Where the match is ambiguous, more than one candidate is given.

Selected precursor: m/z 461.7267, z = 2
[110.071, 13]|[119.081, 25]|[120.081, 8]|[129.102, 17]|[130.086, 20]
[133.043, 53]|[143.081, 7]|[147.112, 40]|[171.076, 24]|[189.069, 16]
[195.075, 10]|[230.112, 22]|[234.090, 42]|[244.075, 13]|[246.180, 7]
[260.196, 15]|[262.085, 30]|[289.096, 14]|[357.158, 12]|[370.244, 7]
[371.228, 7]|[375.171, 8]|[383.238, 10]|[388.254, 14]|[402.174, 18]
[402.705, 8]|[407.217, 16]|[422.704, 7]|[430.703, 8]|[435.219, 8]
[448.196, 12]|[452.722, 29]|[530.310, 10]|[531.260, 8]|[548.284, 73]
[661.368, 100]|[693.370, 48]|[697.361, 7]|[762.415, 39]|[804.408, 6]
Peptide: C(+57.02)TLC(+57.02)QIK
How sure: very strong
Alternative assignments: none close
Chemical formula: C37H67N11O12S2 | Mass error: -2.6 ppm | Share of listed intensity explained: 65% | Bonds covered: 6 of 6 | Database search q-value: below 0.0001 | Peptide ends: one end was not made by the enzyme | Stretches of unproven order: none
Peak assignments:
- y1-H2O, 129.10
- y1-NH3, 130.09
- a1, 133.04
- y1, 147.11
- a2, 234.09
- b2-H2O, 244.08
- y2, 260.20
- b2, 262.09
- internal C(+57.02)Q, 289.10
- b3-H2O, 357.16
- y3-H2O, 370.24
- y3-NH3, 371.23
- b3, 375.17
- y3, 388.25
- prec-H2O++, 452.72
- y4-NH3, 531.26
- y4, 548.28
- y5, 661.37
- y6, 762.42

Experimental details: Organism: Homo sapiens. Cleaved with trypsin. Which instrument and fragmentation? Orbitrap Exploris 480 and HCD.